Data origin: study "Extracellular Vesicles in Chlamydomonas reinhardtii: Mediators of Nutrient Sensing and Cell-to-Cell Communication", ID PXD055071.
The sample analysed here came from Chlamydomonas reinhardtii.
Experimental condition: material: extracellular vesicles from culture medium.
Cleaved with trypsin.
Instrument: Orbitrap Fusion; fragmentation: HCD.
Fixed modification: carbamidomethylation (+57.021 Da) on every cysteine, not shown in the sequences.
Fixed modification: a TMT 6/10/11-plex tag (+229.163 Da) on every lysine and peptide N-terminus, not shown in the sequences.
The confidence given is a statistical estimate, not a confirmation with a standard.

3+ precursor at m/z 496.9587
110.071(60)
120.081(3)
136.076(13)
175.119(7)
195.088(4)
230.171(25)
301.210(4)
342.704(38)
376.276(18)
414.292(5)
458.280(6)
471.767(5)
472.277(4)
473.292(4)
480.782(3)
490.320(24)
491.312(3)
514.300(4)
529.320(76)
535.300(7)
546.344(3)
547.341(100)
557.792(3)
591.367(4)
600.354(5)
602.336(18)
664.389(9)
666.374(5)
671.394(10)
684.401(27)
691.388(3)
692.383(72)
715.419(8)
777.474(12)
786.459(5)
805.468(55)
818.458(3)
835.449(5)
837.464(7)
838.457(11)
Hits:
- ALDYLHGNK (0.99)
PTMs: only the fixed ones
Elemental formula: C62[13C]8H111N15[15N]2O18
Precursor error: +2.7 ppm
Intensity explained: 82%
Bond coverage: 8 of 8
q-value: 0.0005
Protein: Uncharacterized protein (CHLRE_10g428650v5, A0A2K3D9N8)
Location: 322-330
Residues whose order the peaks leave open: none
Matched peaks: 376.276 [y1], 490.320 [y2], 547.341 [y3], 684.401 [y4], 342.704 [y4^2], 480.782 [y6^2], 301.210 [b1], 414.292 [b2], 529.320 [b3], 692.383 [b4], 805.468 [b5], 471.767 [b6^2], 473.292 [y2-17], 664.389 [a4], 777.474 [a5], 195.088 [HG internal], 110.071 [Imm-H], 136.076 [Imm-Y], 230.171 [intact tag]